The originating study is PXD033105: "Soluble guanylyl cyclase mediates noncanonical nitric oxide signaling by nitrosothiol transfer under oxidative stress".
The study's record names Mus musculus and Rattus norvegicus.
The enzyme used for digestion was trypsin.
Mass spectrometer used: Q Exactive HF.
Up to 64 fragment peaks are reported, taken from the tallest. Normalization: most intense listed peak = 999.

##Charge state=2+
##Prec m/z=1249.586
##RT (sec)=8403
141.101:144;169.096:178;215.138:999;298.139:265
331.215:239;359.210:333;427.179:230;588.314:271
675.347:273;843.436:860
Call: (tmt)-ETQSPAPLQNSSGDPAEEESPV - low
Fragment assignments: 141.101 int PA-CO, 169.096 int PA, 215.138 y2, 298.139 int PAE, 331.215 a1, 359.210 b1, 427.179 int PAEE, 588.314 b3, 675.347 b4, 843.436 b6